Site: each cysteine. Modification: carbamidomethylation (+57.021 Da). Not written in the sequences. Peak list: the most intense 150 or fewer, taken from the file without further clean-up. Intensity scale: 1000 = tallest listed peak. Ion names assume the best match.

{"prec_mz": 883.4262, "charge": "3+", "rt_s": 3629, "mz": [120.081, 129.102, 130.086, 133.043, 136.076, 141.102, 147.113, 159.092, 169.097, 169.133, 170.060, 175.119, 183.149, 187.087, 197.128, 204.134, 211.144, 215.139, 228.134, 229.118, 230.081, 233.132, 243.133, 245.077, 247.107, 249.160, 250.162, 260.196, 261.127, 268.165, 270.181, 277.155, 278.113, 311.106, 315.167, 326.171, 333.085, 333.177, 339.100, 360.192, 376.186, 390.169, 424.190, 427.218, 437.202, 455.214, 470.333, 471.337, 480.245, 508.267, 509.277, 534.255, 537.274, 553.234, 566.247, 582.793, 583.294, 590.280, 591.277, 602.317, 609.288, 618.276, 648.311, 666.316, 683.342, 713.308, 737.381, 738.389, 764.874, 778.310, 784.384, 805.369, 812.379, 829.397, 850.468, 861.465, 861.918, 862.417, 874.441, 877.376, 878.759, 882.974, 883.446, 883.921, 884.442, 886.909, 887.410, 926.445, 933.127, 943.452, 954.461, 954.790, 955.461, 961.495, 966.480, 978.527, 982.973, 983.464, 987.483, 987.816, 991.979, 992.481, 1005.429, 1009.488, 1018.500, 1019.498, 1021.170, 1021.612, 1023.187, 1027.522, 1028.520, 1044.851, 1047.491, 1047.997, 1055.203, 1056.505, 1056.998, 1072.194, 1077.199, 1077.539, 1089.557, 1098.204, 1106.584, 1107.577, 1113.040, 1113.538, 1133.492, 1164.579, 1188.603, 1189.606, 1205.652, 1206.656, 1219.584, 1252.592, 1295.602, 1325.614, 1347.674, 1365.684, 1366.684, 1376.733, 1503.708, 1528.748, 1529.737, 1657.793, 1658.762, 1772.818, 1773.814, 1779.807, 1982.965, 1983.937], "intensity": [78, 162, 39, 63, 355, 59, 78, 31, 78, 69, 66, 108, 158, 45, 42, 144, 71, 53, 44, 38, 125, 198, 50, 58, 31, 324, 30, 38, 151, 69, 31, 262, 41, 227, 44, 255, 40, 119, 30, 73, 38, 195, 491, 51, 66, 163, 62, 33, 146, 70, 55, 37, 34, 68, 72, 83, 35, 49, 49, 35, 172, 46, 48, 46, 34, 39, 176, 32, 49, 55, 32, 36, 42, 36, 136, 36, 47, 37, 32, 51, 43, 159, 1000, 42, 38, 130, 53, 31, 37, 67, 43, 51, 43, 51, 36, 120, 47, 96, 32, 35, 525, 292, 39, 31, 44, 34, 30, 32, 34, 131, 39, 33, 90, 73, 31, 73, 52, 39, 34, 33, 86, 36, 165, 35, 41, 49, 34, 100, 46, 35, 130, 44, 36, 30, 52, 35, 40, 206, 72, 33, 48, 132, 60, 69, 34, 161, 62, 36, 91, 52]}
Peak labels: 147.113 y1; 204.134 y2; 333.177 y3; 480.245 y4; 609.288 y5; 737.381 y6; 850.468 y7; 978.527 y8; 1106.584 y9; 1205.652 y10; 1365.684 y11; 683.342 y11++; 1528.748 y12; 764.874 y12++; 1657.793 y13; 829.397 y13++; 1772.818 y14; 886.909 y14++; 943.452 y15++; 1982.965 y16; 991.979 y16++; 1056.505 y17++; 1113.040 y18++; 277.155 b2; 424.190 b3; 537.274 b4; 666.316 b5; 129.102 y1-H2O; 130.086 y1-NH3; 315.167 y3-H2O; 360.192 y6-H2O++; 961.495 y8-NH3; 1089.557 y9-NH3; 1347.674 y11-H2O; 982.973 y16-H2O++; 983.464 y16-NH3++; 1047.491 y17-H2O++; 602.317 b5-CH4SO; 648.311 b5-H2O; 1219.584 b10-CH4SO; 249.160 a2; 509.277 a4; 183.149 internal PI-CO; 211.144 internal PI; 215.139 internal IE-CO; 228.134 internal VQ; 229.118 internal ID; 233.132 internal M[Oxidation]I-CO; 243.133 internal IE; 245.077 internal DE; 261.127 internal M[Oxidation]I; 311.106 internal YM[Oxidation]; 326.171 internal PID; 390.169 internal M[Oxidation]IE; 455.214 internal EPID; 534.255 internal KEFE; 553.234 internal YM[Oxidation]IE; 618.276 internal PIDEY; 778.310 internal PIDEYC; 120.081 F immonium; 133.043 C(cam) immonium; 136.076 Y immonium; 250.162 a2 isotope; 738.389 y6 isotope; 887.410 y14++ isotope; 992.481 y16++ isotope; 1047.997 y17-H2O++ isotope; 1056.998 y17++ isotope; 1113.538 y18++ isotope; 1206.656 y10 isotope; 1366.684 y11 isotope; 1773.814 y14 isotope
Match: IYM[Oxidation]IEPIDEYCVQQLKEFEGK (99%)
Modified residues: oxidation on M3
Intensity explained: 64%
Cleavages seen: 19 of 20
Source protein: Heat shock protein HSP 90-alpha (HSP90AA1, P07900)
Position in protein: 519-539
Precursor neutral mass: 2647.257 Da
Stretches of unproven order: I1-Y2

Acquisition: This sample is of Homo sapiens origin. Sample details: clinical group: histologically normal; time: adult; material: natural killer cells; extract: basic reversed-phase peptide fractionation; method: basic reversed-phase fractionation, LTQ Orbitrap Elite; fraction: 02. Note that fragmentation was by HCD.